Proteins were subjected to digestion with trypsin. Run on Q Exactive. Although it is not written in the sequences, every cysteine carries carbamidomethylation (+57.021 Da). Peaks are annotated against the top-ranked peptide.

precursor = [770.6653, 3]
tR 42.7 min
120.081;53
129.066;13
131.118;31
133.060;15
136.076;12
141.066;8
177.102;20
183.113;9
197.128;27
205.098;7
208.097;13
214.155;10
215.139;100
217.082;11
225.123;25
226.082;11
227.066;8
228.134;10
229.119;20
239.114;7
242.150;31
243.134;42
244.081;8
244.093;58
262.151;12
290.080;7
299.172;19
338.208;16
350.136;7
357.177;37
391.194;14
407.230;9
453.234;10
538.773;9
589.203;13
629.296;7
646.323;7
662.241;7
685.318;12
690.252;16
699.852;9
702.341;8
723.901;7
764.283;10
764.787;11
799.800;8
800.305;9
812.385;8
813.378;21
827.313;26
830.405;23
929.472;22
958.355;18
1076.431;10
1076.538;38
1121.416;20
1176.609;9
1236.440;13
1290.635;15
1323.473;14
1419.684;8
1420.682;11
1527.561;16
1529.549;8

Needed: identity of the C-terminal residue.
Serine, i.e. S.

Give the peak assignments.
y5 (589.203); y6 +T (690.252); y7 +H (827.313); y8 +M (958.355); y9 +Y (1121.416); y10 +D (1236.440); y11 +S (1323.473); y11++ (662.241); y13 +GF (1527.561); y13++ (764.283); y14++ +A (799.800); b2 +EL (243.134); y2-H2O (217.082); b2-H2O (225.123); b3-H2O (338.208); b4-H2O (453.234); a2 (215.139); int(LAG) (242.150); int(FSD) (350.136); int(LDQ) (357.177); imm(F) (120.081); imm(Y) (136.076); y13++ isotope (764.787); y14++ isotope (800.305)

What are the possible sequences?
{"ELLDQLAGFSDYMHTHGCES": 0.99}

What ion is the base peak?
The ion a2 gives the peak at m/z 215.139; it corresponds to the first 2 residues (EL), charge 1+, minus CO.

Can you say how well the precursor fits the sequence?
Using the theoretical m/z of 770.6649, one obtains an error of +0.5 ppm.

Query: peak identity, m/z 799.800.
Assignment for m/z 799.800: y14++, i.e. the last 14 residues (AGFSDYMHTHGCES), charge 2+.

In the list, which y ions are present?
y5, y6, y7, y8, y9, y10, y11, y13 and y14.